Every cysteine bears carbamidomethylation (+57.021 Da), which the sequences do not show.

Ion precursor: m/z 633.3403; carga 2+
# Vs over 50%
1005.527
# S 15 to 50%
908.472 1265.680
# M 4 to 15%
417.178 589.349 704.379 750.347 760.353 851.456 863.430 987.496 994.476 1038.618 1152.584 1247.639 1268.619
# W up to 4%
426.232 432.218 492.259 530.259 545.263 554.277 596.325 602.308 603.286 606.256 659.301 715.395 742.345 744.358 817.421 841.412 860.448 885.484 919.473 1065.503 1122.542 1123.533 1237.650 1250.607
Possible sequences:
* LFPGFDLETVK | near certain
Intensity explained: 69%; Bond coverage: 7 of 10; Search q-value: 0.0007; From protein: Asparagine synthetase [glutamine-hydrolyzing] (Asns, Q61024); Position in protein: 222-232; Neutral mass: 1264.666 Da
Fragment ions:
y9: 1005.527
p: 1265.680
y8: 908.472
y10: 1152.584
y6: 704.379
y7: 851.456
int PGFD: 417.178
y9-H2O: 987.496
y5: 589.349
int PGFDLE: 659.301
int PGFDL: 530.259
b8: 919.473
y7(2+): 426.232

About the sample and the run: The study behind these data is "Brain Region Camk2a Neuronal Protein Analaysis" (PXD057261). Taxonomy: Mus musculus. Sample conditions: extract: BONCAT-labelled protein enrichment (DBCO beads). The digest was prepared with trypsin. Tandem mass spectra were obtained on timsTOF Pro.